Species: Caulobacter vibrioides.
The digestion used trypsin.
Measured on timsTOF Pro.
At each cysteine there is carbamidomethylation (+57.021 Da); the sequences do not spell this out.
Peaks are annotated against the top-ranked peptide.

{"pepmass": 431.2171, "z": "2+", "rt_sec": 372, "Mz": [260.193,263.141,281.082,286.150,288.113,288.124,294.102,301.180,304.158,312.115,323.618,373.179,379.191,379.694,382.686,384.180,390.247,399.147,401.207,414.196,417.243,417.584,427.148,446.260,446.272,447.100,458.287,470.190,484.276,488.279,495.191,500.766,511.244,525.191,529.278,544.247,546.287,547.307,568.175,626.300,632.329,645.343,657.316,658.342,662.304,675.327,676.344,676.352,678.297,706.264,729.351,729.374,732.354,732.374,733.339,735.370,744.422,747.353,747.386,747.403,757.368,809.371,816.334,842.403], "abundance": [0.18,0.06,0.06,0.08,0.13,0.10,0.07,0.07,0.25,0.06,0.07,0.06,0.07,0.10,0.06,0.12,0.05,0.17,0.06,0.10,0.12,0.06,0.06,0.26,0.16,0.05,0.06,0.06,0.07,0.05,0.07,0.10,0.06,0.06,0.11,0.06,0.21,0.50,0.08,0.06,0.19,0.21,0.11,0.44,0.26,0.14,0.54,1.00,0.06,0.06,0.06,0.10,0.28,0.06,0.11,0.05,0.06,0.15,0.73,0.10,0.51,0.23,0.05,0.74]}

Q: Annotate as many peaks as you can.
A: 260.193 [y2], 446.260 [y4], 547.307 [y5], 676.352 [y6], 747.386 [y7], 658.342 [y6-H2O], 729.374 [y7-H2O], 399.147 [b4-NH3]

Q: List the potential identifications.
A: NAETGELK
ID confidence: 0.99